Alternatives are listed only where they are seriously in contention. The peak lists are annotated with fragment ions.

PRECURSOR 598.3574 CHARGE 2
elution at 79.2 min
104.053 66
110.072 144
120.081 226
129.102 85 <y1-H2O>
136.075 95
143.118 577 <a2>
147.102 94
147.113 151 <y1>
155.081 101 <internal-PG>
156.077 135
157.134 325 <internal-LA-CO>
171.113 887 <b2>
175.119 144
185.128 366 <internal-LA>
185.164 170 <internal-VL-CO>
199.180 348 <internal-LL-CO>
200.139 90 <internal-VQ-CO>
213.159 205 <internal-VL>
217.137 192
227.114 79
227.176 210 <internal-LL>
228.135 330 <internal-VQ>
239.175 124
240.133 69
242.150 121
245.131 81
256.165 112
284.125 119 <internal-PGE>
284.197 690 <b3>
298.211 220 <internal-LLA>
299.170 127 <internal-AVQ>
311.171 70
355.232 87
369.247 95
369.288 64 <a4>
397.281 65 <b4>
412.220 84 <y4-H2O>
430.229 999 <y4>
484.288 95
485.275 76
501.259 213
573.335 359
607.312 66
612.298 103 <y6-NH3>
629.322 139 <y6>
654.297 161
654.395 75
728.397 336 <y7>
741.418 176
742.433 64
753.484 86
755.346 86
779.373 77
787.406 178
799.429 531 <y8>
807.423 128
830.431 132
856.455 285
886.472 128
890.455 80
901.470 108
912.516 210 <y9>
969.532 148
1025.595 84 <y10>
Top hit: AVLLAVQAPGEK
Est. probability: 0.99
Other possibilities: none found
Modified residues: none
Share of listed intensity explained: 62%
Cleavages seen: 7 of 11
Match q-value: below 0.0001
Organism: Chlamydomonas reinhardtii
Measured neutral mass: 1194.700 Da
Residues whose order the peaks leave open: A1-V2, Q7-A8, P9-E11

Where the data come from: The sample was obtained from Chlamydomonas reinhardtii. Recorded for this sample: strain: 21gr (CC-1690, mt+); genotype: wild type; material: cilia. The proteins were cleaved with trypsin. These are HCD spectra acquired on Q Exactive HF.